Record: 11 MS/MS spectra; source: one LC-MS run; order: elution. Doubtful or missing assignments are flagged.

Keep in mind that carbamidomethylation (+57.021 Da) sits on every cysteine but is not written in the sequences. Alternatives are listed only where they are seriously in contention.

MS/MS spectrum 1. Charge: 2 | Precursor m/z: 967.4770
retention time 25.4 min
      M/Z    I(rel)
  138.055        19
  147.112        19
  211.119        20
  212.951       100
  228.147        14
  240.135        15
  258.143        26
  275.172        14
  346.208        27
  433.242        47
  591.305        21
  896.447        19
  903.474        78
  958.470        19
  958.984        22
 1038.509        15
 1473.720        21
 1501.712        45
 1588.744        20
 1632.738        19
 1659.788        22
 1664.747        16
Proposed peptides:
  ARPEAEEIGSTTTSASAQK	strong, 90%
Fragment matches: 147.112 y(1)+ | 211.119 b(2)-NH3+ | 228.147 b(2)+ | 258.143 y(2)-NH3+ | 275.172 y(2)+ | 346.208 y(3)+ | 433.242 y(4)+ | 591.305 y(6)+ | 896.447 b(8)+ | 958.470 parent-H2O++ | 1038.509 y(11)+ | 1473.720 a(15)+ | 1501.712 b(15)+ | 1588.744 b(16)+ | 1659.788 b(17)+

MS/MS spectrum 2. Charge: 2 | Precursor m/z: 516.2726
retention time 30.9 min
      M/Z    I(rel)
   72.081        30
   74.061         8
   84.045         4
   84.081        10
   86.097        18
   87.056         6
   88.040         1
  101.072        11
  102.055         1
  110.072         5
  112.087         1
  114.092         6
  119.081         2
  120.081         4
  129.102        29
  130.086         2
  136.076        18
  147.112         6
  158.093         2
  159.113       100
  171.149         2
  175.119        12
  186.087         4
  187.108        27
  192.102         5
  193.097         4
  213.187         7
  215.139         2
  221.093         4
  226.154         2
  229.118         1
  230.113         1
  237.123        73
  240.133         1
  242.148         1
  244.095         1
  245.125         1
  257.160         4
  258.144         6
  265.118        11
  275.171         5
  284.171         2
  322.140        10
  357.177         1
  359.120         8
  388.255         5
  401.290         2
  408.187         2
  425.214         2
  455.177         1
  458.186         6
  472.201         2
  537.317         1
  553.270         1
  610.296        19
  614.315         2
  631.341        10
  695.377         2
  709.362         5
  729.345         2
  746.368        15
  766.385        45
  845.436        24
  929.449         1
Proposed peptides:
  SVVDNELQK	very strong, 99%
Fragment matches: 72.081 Imm-V | 84.045 Imm-E-H2O | 84.081 Imm-K-NH3 | 86.097 Imm-L/I | 87.056 Imm-N | 88.040 Imm-D | 101.072 Imm-Q | 102.055 Imm-E | 129.102 y(1)-H2O+ | 130.086 y(1)-NH3+ | 147.112 y(1)+ | 159.113 a(2)+ | 187.108 b(2)+ | 242.148 int(LQ) | 244.095 int(NE) | 257.160 y(2)-H2O+ | 258.144 y(2)-NH3+ | 275.171 y(2)+ | 357.177 int(NEL) | 359.120 int(DNE) | 388.255 y(3)+ | 458.186 int(VDNE) | 472.201 int(DNEL) | 614.315 y(5)-NH3+ | 631.341 y(5)+ | 729.345 y(6)-NH3+ | 746.368 y(6)+ | 845.436 y(7)+
Likely interfering peptide: TYGVGQYSR [z=2] - 175.119 y(1)+ | 265.118 b(2)+ | 322.140 b(3)+ | 425.214 y(3)+ | 553.270 y(4)+ | 610.296 y(5)+ | 709.362 y(6)+ | 766.385 y(7)+ | 929.449 y(8)+

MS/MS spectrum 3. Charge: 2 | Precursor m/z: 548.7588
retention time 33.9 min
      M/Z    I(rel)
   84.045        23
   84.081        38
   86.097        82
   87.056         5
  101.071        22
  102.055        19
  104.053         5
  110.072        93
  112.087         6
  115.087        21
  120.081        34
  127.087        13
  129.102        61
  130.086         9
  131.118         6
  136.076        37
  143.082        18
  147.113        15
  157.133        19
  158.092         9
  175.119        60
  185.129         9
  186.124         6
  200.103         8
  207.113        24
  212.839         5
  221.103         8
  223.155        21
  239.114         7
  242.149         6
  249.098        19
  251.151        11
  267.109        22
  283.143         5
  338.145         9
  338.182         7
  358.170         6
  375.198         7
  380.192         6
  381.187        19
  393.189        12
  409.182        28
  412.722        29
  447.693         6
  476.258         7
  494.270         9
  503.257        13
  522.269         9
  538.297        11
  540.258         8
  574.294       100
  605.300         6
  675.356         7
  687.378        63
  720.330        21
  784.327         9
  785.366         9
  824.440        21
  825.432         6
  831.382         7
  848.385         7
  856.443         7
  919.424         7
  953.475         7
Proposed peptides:
  LAQDEFAM(+15.99)R	very strong, 99%
Fragment matches: 84.045 Imm-E-H2O | 86.097 Imm-L/I | 101.071 Imm-Q | 102.055 Imm-E | 104.053 Imm-M | 112.087 Imm-R-NH3 | 120.081 Imm-F | 157.133 a(2)+ | 158.092 y(1)-NH3+ | 175.119 y(1)+ | 185.129 b(2)+ | 393.189 y(3)+ | 447.693 y(7)-H2O++ | 476.258 y(4)-CH4SO+ | 540.258 y(4)+ | 605.300 y(5)-CH4SO+ | 720.330 y(6)-CH4SO+ | 784.327 y(6)+ | 848.385 y(7)-CH4SO+ | 919.424 y(8)-CH4SO+

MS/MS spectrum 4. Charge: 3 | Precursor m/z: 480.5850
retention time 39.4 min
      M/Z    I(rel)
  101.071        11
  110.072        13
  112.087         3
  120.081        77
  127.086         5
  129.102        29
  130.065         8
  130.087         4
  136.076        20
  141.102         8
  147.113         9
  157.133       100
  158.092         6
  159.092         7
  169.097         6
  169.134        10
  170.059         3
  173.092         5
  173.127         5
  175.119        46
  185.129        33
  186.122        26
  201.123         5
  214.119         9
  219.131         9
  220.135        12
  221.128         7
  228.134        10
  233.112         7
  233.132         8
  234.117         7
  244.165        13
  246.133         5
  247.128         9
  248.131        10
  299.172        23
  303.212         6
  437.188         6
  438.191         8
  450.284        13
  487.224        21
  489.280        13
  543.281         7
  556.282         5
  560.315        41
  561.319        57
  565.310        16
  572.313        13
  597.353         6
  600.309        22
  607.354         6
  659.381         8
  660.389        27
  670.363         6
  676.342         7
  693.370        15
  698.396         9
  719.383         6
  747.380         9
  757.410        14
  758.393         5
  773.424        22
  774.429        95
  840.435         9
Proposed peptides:
  NRDTLFQDFKR	very strong, 99%
Fragment matches: 101.071 Imm-Q | 112.087 Imm-R-NH3 | 120.081 Imm-F | 158.092 y(1)-NH3+ | 175.119 y(1)+ | 303.212 y(2)+ | 450.284 y(3)+ | 487.224 b(4)+ | 565.310 y(4)+ | 572.313 a(5)+ | 600.309 b(5)+ | 676.342 y(5)-NH3+ | 693.370 y(5)+ | 719.383 a(6)+ | 747.380 b(6)+ | 840.435 y(6)+
Likely interfering peptide: AINVANSLR [z=2] - 185.129 b(2)+ | 299.172 b(3)+ | 489.280 y(4)+ | 560.315 y(5)+ | 659.381 y(6)+ | 773.424 y(7)+

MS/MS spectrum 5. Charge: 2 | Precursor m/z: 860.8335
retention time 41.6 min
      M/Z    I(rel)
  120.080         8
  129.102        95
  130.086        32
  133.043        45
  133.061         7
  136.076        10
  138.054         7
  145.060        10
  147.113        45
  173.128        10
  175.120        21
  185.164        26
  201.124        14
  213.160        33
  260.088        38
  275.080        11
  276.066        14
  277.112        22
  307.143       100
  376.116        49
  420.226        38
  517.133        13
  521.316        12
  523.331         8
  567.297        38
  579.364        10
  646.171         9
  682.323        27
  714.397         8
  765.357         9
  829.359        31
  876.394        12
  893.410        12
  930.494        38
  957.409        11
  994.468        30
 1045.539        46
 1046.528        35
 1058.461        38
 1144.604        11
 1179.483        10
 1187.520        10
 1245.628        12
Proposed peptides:
  SGDCNETQM(+15.99)DFLCK	very strong, 99%
Fragment matches: 120.080 Imm-F | 129.102 y(1)-H2O+ | 130.086 y(1)-NH3+ | 133.043 Imm-C(cam) | 145.060 b(2)+ | 147.113 y(1)+ | 260.088 b(3)+ | 275.080 int(CN) | 276.066 int(DC) | 307.143 y(2)+ | 420.226 y(3)+ | 517.133 b(5)-NH3+ | 567.297 y(4)+ | 646.171 b(6)-NH3+ | 682.323 y(5)+ | 765.357 y(6)-CH4SO+ | 829.359 y(6)+ | 957.409 y(7)+ | 994.468 y(8)-CH4SO+ | 1058.461 y(8)+ | 1187.520 y(9)+

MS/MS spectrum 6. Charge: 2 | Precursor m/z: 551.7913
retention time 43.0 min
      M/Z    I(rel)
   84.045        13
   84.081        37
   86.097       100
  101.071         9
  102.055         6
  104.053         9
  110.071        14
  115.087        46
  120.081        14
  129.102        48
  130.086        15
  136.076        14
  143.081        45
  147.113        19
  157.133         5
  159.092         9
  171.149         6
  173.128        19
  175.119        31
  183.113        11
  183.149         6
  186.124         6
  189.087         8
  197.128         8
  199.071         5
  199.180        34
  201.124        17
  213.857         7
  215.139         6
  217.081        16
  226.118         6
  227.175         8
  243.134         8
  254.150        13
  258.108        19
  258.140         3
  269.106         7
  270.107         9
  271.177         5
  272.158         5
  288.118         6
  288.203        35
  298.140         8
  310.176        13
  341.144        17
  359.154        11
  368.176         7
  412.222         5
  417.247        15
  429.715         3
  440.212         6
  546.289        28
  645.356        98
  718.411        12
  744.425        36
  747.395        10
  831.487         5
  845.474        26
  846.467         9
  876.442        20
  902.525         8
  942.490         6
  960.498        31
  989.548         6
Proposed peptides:
  AADTVVEEIR	very strong, 99%
Fragment matches: 84.045 Imm-E-H2O | 86.097 Imm-L/I | 102.055 Imm-E | 115.087 a(2)+ | 143.081 b(2)+ | 173.128 int(TV-CO) | 175.119 y(1)+ | 183.113 int(TV-H2O) | 189.087 int(DT-CO) | 199.071 int(DT-H2O) | 201.124 int(TV) | 215.139 int(EI-CO) | 217.081 int(DT) | 243.134 int(EI) | 258.108 b(3)+ | 270.107 int(ADT-H2O) | 271.177 y(2)-NH3+ | 288.118 int(ADT) | 288.203 y(2)+ | 341.144 b(4)-H2O+ | 359.154 b(4)+ | 417.247 y(3)+ | 440.212 b(5)-H2O+ | 546.289 y(4)+ | 645.356 y(5)+ | 744.425 y(6)+ | 845.474 y(7)+ | 942.490 y(8)-H2O+ | 960.498 y(8)+

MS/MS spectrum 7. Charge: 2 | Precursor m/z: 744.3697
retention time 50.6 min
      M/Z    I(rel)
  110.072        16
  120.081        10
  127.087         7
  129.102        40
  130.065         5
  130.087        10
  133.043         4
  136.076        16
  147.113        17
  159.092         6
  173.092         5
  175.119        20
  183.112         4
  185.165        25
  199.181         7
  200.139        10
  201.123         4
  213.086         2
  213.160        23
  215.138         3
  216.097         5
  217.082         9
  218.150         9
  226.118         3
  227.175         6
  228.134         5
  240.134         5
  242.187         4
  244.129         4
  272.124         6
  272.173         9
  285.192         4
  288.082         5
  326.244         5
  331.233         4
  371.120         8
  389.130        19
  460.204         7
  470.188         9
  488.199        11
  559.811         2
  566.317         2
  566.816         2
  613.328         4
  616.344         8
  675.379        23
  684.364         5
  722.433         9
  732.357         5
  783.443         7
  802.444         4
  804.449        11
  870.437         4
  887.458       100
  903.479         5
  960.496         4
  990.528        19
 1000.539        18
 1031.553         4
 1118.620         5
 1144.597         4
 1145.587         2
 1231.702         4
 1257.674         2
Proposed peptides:
  TDGDVIPDGSSVVAR	strong, 90%
Fragment matches: 175.119 y(1)+ | 217.082 b(2)+ | 272.124 int(GDV) | 288.082 int(DGD) | 371.120 b(4)-H2O+ | 389.130 b(4)+ | 460.204 a(5)+ | 470.188 b(5)-H2O+ | 488.199 b(5)+ | 675.379 y(7)+ | 870.437 y(9)-NH3+ | 887.458 y(9)+ | 1000.539 y(10)+

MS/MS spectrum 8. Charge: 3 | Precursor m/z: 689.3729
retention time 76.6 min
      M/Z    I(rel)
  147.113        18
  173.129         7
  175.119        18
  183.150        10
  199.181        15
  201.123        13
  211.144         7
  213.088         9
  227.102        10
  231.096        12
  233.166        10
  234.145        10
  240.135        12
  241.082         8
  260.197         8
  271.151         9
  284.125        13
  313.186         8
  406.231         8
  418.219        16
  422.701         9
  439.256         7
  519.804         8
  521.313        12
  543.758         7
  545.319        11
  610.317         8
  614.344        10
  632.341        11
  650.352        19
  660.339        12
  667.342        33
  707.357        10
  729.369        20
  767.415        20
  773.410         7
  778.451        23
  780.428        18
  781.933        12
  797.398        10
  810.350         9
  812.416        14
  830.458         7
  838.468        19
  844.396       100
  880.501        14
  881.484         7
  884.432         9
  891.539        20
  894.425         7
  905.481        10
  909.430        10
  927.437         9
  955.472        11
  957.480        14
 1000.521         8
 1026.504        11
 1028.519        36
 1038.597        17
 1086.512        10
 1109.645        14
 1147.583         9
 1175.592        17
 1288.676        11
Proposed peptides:
  NRFPVDDIAFLKEFNIK	very strong, 99%
Fragment matches: 147.113 y(1)+ | 260.197 y(2)+ | 271.151 b(2)+ | 418.219 b(3)+ | 422.701 b(7)++ | 519.804 y(8)++ | 521.313 y(4)+ | 614.344 b(5)+ | 632.341 y(5)-H2O+ | 650.352 y(5)+ | 729.369 b(6)+ | 767.415 y(13)-H2O++ | 773.410 b(13)++ | 778.451 y(6)+ | 844.396 b(7)+ | 891.539 y(7)+ | 957.480 b(8)+ | 1000.521 a(9)+ | 1028.519 b(9)+ | 1038.597 y(8)+ | 1109.645 y(9)+ | 1175.592 b(10)+ | 1288.676 b(11)+

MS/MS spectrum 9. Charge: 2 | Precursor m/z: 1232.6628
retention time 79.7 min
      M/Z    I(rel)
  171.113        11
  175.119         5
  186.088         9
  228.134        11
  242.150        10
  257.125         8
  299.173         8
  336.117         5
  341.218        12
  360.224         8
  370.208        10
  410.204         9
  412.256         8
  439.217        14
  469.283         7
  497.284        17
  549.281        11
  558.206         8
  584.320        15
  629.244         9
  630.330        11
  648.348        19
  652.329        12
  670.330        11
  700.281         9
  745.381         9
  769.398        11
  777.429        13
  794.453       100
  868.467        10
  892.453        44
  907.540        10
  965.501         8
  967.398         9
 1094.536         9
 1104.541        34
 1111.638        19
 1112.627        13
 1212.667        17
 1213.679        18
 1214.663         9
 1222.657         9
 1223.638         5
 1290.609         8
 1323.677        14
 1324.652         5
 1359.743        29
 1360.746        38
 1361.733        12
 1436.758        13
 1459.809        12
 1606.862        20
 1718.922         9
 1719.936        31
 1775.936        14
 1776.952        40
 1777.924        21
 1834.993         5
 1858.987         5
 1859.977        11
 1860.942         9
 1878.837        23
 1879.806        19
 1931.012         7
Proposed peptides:
  LINAAFDLGIITKEEALNVYEK	strong, 90%
Fragment matches: 341.218 b(3)+ | 412.256 b(4)+ | 439.217 y(3)+ | 652.329 y(5)+ | 745.381 b(7)+ | 965.501 y(8)+ | 1094.536 y(9)+ | 1323.677 y(11)+ | 1436.758 y(12)+ | 1606.862 y(14)+ | 1719.936 y(15)+ | 1834.993 y(16)+

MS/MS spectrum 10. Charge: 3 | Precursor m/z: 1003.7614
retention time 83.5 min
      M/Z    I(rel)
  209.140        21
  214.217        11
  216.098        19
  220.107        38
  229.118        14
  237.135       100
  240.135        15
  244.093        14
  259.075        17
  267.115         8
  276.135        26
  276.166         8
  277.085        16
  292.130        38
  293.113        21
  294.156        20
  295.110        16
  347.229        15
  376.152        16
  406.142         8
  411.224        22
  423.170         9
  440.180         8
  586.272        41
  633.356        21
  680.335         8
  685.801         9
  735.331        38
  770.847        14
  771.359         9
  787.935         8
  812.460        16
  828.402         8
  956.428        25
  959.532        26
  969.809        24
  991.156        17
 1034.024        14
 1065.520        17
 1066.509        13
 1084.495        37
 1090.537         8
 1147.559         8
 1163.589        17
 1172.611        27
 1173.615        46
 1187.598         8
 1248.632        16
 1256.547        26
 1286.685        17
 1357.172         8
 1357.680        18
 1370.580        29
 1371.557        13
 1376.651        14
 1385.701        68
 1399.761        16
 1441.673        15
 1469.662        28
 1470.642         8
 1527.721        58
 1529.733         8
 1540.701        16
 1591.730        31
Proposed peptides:
  NEWRPSWQGDNVAM(+15.99)EVDYVEMFQY	weak, 55%
  NEWRPSWQGDNVAMEVDYVEM(+15.99)FQY	very weak, 30%
Same sequence; the site is what is uncertain.
Fragment matches (first sequence): 216.098 a(2)+ | 244.093 b(2)+ | 292.130 y(2)-H2O+ | 293.113 y(2)-NH3+ | 376.152 int(M(+15.99)EV) | 440.180 y(3)-NH3+ | 586.272 b(4)+ | 685.801 b(11)++ | 735.331 b(12)++ | 770.847 b(13)++ | 956.428 b(7)+ | 1084.495 b(8)+ | 1256.547 b(10)+ | 1370.580 b(11)+ | 1469.662 b(12)+ | 1540.701 b(13)+

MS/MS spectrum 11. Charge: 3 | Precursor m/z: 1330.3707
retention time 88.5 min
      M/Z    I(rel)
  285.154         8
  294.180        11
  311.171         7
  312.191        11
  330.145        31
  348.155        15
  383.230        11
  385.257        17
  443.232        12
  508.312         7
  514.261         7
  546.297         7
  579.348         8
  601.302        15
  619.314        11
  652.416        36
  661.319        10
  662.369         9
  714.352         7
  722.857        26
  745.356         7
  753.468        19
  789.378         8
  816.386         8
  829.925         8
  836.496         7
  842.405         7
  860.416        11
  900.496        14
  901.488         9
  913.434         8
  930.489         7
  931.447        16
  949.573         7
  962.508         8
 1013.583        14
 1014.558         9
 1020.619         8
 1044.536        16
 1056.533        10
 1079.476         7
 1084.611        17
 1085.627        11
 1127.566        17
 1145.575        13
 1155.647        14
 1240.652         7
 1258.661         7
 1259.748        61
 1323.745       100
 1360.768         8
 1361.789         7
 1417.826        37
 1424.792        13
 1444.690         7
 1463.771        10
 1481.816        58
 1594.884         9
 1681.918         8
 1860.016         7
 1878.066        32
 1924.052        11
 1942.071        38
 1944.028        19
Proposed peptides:
  TIPTIAYDQAALTQNGLYLPYSIGTPAAALM(+15.99)TPGLLPR	strong, 90%
Fragment matches: 285.154 int(NGL) | 294.180 b(3)-H2O+ | 311.171 int(PAAA) | 312.191 b(3)+ | 330.145 int(PYS-H2O) | 348.155 int(PYS) | 383.230 int(PTIA) | 385.257 y(3)+ | 508.312 b(5)-H2O+ | 579.348 b(6)-H2O+ | 652.416 y(6)+ | 661.319 int(PTIAYD) | 662.369 y(13)++ | 753.468 y(7)+ | 836.496 y(8)-CH4SO+ | 900.496 y(8)+ | 962.508 y(19)-H2O++ | 1013.583 y(9)+ | 1020.619 y(10)-CH4SO+ | 1056.533 b(10)-H2O+ | 1084.611 y(10)+ | 1127.566 b(11)-H2O+ | 1145.575 b(11)+ | 1155.647 y(11)+ | 1240.652 b(12)-H2O+ | 1258.661 b(12)+ | 1259.748 y(13)-CH4SO+ | 1323.745 y(13)+ | 1424.792 y(14)+ | 1481.816 y(15)+ | 1594.884 y(16)+ | 1681.918 y(17)+ | 1924.052 y(19)-H2O+ | 1942.071 y(19)+

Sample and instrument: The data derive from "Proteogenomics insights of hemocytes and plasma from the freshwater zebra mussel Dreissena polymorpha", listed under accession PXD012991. In terms of species, the sample is from Dreissena polymorpha. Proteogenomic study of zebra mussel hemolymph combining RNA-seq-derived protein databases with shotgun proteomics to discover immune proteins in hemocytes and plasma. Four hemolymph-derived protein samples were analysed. Proteolytic enzyme: trypsin. The mass spectrometer was Q Exactive.